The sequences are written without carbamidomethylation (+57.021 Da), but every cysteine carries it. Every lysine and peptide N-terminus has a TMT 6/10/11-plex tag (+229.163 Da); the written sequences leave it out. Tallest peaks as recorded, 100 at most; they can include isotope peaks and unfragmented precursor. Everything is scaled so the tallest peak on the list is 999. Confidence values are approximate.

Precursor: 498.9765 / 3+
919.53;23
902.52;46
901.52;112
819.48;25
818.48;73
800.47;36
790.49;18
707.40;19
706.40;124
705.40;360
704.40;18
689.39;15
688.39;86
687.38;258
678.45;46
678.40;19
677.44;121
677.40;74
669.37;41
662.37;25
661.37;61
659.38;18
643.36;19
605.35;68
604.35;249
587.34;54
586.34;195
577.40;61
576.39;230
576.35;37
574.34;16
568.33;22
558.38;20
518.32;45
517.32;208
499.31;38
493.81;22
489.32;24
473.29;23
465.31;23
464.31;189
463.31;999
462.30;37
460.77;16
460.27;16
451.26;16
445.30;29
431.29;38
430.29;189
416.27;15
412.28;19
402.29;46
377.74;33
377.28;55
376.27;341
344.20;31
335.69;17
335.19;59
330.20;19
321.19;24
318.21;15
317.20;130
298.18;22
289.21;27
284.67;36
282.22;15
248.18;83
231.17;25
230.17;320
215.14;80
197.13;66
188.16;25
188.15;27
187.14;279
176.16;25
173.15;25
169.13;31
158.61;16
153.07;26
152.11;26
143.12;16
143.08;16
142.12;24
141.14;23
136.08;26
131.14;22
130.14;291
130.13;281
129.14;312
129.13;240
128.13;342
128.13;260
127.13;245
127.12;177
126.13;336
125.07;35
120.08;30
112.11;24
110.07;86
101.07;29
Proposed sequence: SLSSTLTLSK (prob. 99%)
PTMs: only the fixed ones | Precursor error: +0.4 ppm | Intensity explained: 86% | Bond coverage: 9 of 9 | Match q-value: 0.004 | Precursor neutral mass: 1493.908 Da | Specificity: one end was not made by the enzyme | Stretches of unproven order: none
What each peak is: reporter at 126.13, reporter at 127.12, reporter at 127.13, reporter at 128.13, reporter at 128.13, reporter at 129.13, reporter at 129.14, reporter at 130.13, reporter at 130.14, reporter at 131.14, internal TL-CO at 187.14, internal TL-CO iso1 at 188.15, internal TL-H2O at 197.13, internal TL at 215.14, cleaved tag at 230.17, cleaved tag iso1 at 231.17, a1 at 289.21, b1 at 317.20, b1 iso1 at 318.21, y1 at 376.27, y1 iso1 at 377.28, a2 at 402.29, b2-H2O at 412.28, b2 at 430.29, b2 iso1 at 431.29, y2-H2O at 445.30, y2 at 463.31, y2 iso1 at 464.31, y2 iso2 at 465.31, a3 at 489.32, b3 at 517.32, b3 iso1 at 518.32, y3-H2O at 558.38, a4 at 576.35, y3 at 576.39, y3 iso1 at 577.40, b4-H2O at 586.34, b4-H2O iso1 at 587.34, b4 at 604.35, b4 iso1 at 605.35, a5 at 677.40, y4 at 677.44, a5 iso1 at 678.40, b5-H2O at 687.38, b5-H2O iso1 at 688.39, b5-H2O iso2 at 689.39, b5 at 705.40, b5 iso1 at 706.40, b5 iso2 at 707.40, a6 at 790.49, b6-H2O at 800.47, b6 at 818.48, b6 iso1 at 819.48, b7-H2O at 901.52, b7-H2O iso1 at 902.52, b7 at 919.53

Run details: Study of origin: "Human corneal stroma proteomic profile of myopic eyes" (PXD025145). The sample was prepared from Homo sapiens. Sample conditions: run type: fraction series; material: corneal stroma tissue (surgical lenticule); clinical group: myopia; tmt channels: low myopia (3 pools) and high myopia (3 pools); fraction: fraction 14. Proteins were proteolysed with trypsin. The spectra come from Q Exactive, and fragmentation was by HCD.